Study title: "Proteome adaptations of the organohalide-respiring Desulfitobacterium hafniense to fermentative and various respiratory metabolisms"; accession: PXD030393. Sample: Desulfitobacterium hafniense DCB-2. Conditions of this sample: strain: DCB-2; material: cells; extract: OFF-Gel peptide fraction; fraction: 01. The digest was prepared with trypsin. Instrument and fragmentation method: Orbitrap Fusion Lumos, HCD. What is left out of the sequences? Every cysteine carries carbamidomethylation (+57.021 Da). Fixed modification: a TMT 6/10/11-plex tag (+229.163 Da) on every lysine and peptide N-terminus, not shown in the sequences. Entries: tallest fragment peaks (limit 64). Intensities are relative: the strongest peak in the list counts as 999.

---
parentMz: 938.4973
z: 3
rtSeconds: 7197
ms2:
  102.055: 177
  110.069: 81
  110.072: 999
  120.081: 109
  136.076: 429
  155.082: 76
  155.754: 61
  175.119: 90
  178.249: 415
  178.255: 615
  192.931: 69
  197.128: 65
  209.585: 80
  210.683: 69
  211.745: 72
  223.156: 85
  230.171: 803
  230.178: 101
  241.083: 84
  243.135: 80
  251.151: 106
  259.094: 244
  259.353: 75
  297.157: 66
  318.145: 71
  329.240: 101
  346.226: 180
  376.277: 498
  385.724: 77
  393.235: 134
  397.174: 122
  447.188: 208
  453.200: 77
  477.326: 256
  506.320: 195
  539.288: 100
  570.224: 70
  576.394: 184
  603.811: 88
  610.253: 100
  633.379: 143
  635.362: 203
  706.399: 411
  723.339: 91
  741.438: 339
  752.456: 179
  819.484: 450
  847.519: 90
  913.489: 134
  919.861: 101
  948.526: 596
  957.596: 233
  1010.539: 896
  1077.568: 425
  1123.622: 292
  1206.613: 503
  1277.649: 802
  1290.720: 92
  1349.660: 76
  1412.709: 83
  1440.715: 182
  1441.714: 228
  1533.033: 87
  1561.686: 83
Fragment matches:
y(1)	376.277
y(2)	477.326
y(4)	741.438
y(6)	913.489
y(7)	1010.539
y(8)	1123.622
b(1)	393.235
b(2)	506.320
b(3)	635.362
b(4)	706.399
b(5)	819.484
b(6)	948.526
b(7)	1077.568
b(8)	1206.613
b(9)	1277.649
b(10)	1440.715
internal-PG	155.082
internal-HI-CO	223.156
internal-EE-H2O	241.083
internal-LE	243.135
internal-HI	251.151
internal-EE	259.094
imm. E	102.055
imm. H	110.072
imm. Y	136.076
tag ion	230.171
b(10) isotope	1441.714
Top hit: YLEALEEEAYHILPGDTYTK (very strong, 99%)
Modified residues: only the fixed ones | Calculated mass: 2812.4577 Da | Precursor error: +4.4 ppm | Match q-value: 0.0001 | Observed mass: 2812.470 Da | Order not fixed by the main ion series: H11-I12, G15-D16, T17-Y18